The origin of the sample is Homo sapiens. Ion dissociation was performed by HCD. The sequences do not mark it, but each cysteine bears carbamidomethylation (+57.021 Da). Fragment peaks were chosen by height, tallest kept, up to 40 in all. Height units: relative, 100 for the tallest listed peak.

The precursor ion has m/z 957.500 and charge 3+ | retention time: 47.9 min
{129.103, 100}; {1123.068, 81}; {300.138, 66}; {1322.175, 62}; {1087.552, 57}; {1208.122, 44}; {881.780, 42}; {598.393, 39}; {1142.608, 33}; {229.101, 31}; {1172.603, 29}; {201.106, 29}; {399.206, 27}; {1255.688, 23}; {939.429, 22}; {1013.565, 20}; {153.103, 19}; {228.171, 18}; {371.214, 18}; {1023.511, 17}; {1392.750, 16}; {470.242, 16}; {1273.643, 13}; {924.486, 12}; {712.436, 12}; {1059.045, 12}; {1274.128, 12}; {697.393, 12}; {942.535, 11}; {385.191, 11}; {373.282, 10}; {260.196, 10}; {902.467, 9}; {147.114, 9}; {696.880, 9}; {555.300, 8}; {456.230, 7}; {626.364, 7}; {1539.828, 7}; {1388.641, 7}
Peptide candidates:
#1 VKPMAVAGANQYTFHLEATENPGALIK - confident, 99%
Chemical formula: C129H204N34O38S | Share of listed intensity explained: 87% | From protein: Ribulose-phosphate 3-epimerase (RPE, Q96AT9) | Taxon: Homo sapiens | Observed mass: 2869.478 Da
Peaks accounted for: 147.114 y1; 260.196 y2; 373.282 y3; 598.393 y6; 712.436 y7; 942.535 y9; 1013.565 y10; 1142.608 y11; 1255.688 y12; 1392.750 y13; 696.880 y13++; 1539.828 y14; 902.467 y16++; 1023.511 y18++; 1059.045 y19++; 1087.552 y20++; 1123.068 y21++; 1172.603 y22++; 1208.122 y23++; 1273.643 y24++; 1322.175 y25++; 881.780 y25+++; 228.171 b2; 626.364 b6; 129.103 y1-H2O; 201.106 int PM-CO; 229.101 int PM; 300.138 int PMA; 399.206 int PMAV; 470.242 int PMAVA